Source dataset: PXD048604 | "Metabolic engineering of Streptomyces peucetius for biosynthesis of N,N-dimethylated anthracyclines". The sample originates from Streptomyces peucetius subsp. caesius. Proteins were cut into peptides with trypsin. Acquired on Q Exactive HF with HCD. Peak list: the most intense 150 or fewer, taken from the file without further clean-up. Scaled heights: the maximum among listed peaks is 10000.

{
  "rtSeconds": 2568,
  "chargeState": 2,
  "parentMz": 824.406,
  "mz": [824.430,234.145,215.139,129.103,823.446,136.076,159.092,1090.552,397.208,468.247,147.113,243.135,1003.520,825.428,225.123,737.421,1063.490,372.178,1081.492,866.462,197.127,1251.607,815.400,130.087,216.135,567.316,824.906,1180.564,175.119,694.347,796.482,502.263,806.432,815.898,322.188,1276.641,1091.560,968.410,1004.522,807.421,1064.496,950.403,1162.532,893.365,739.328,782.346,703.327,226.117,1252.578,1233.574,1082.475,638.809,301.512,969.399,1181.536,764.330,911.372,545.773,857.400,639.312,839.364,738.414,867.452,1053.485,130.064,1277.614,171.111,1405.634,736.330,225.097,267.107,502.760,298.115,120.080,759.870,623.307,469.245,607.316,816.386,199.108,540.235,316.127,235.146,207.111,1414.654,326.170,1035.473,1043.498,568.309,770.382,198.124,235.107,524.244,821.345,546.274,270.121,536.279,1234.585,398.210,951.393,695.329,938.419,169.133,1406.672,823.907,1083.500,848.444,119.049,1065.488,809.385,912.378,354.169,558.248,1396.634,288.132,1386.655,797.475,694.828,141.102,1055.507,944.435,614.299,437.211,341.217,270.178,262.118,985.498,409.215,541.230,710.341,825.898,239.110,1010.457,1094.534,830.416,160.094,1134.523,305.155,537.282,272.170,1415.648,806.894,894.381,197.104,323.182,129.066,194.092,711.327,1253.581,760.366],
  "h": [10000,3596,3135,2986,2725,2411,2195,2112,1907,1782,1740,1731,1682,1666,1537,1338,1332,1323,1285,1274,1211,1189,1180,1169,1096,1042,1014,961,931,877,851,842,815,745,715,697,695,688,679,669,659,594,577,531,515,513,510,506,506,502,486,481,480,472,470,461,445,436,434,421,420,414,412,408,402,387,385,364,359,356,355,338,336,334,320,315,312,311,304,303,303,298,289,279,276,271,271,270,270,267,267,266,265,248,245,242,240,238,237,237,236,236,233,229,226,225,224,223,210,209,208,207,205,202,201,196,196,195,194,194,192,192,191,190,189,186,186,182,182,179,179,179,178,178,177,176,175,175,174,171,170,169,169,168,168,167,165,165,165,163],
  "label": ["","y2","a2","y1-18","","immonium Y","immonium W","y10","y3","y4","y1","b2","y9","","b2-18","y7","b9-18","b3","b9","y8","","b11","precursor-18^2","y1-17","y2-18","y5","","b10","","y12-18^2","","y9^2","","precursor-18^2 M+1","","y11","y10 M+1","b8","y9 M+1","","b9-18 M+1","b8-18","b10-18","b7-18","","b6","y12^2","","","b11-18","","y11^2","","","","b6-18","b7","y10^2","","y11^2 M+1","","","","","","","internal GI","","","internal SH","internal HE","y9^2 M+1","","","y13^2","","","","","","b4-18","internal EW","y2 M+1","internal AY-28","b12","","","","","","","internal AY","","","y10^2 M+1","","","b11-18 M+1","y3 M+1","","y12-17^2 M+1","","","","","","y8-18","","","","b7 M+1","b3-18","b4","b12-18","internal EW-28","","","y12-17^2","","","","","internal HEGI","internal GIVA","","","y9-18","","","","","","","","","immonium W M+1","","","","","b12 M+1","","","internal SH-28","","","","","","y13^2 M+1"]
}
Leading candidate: ELEWSHEGIVAYSK 99%
Protein match: Cytochrome bc1 complex Rieske iron-sulfur subunit (OGH68_09435, A0ABY6I6T7) | Protein positions: 269-282 | Protein's organism: Streptomyces peucetius | Residues whose order the peaks leave open: none